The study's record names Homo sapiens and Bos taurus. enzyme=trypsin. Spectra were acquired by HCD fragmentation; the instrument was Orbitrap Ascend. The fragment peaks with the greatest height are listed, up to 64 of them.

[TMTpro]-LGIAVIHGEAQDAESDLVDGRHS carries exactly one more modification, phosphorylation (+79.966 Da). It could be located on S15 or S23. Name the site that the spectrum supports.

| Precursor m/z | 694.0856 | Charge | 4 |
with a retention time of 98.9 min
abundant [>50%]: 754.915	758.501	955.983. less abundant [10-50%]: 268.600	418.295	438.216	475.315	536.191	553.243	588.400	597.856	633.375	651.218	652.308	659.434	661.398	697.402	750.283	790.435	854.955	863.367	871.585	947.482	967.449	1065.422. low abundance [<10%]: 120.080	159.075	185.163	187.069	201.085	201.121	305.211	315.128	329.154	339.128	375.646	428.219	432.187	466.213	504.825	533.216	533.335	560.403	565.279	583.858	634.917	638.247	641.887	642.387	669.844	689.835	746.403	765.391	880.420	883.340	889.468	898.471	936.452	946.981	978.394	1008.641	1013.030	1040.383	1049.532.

The answer is S23, corresponding to [TMTpro]-LGIAVIHGEAQDAESDLVDGRHS[Phospho]. Judged by y5 at 651.218, y6 at 750.283 and b16^2 at 955.983, the fit is to S23 and not to S15.

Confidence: 99%
Peak identities: {"536.191": "y4", "268.600": "y4^2", "651.218": "y5", "750.283": "y6", "375.646": "y6^2", "863.367": "y7", "432.187": "y7^2", "978.394": "y8", "1065.422": "y9", "533.216": "y9^2", "883.340": "y16^2", "634.917": "y17^3", "418.295": "b1", "475.315": "b2", "588.400": "b3", "659.434": "b4", "758.501": "b5", "871.585": "b6", "1008.641": "b7", "504.825": "b7^2", "533.335": "b8^2", "597.856": "b9^2", "633.375": "b10^2", "697.402": "b11^2", "754.915": "b12^2", "790.435": "b13^2", "854.955": "b14^2", "898.471": "b15^2", "955.983": "b16^2", "438.216": "y4-H3PO4", "553.243": "y5-H3PO4", "652.308": "y6-H3PO4", "765.391": "y7-H3PO4", "880.420": "y8-H3PO4", "967.449": "y9-H3PO4", "746.403": "b12-NH3^2", "889.468": "b15-H2O^2", "946.981": "b16-H2O^2", "560.403": "a3", "689.835": "parent-NH3^4", "159.075": "GE-CO internal", "187.069": "GE internal", "201.085": "EA internal", "315.128": "AQD internal", "329.154": "DGR internal", "428.219": "VDGR internal", "466.213": "DGRH internal", "305.211": "cleaved tag", "947.482": "b16-H2O^2 iso1"}